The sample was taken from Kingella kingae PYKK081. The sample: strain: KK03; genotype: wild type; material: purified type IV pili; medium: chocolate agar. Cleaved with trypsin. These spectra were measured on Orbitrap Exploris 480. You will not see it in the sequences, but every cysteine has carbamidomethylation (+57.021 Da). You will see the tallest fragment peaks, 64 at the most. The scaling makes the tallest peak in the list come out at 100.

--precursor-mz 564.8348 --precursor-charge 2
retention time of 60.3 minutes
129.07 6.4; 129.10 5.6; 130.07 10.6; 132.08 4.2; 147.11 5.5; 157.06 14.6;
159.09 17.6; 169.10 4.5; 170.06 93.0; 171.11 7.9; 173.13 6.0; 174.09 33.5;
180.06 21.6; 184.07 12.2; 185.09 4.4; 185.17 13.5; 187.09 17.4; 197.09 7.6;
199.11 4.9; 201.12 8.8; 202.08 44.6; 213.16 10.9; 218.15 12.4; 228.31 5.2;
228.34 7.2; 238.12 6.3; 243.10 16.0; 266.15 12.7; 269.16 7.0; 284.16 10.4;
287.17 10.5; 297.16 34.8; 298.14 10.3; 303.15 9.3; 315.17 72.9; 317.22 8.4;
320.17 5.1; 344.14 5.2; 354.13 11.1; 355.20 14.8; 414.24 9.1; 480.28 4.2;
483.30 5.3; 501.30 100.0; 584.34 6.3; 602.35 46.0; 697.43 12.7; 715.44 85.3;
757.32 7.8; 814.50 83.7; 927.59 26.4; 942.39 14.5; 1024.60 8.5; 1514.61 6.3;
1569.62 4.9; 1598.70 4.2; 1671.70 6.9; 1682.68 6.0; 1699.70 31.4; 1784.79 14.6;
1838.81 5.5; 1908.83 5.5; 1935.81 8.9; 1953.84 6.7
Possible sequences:
* NSLVLTPSVAK (confident)
Mods: none
Elemental formula: C50H89N13O16
Precursor mass error: +0.0 ppm
Explained intensity: 63%
Bonds covered: 8 of 10
Protein match: PilA2 (pilA2, B6SE74)
Protein positions: 108-118
Fragment assignments:
y1 147.11
y2 218.15
y3 317.22
y5 501.30
y6 602.35
y7 715.44
y8 814.50
y9 927.59
b2 202.08
b3 315.17
b4 414.24
y1-H2O 129.10
y2-NH3 201.12
y5-H2O 483.30
y6-H2O 584.34
y7-H2O 697.43
b2-H2O 184.07
b3-H2O 297.16
b3-NH3 298.14
a2 174.09
a3 287.17
VA internal 171.11
PS internal 185.09
LV-CO internal 185.17
TP internal 199.11
LV internal 213.16
PSV-H2O internal 266.15
PSV internal 284.16
PSVA internal 355.20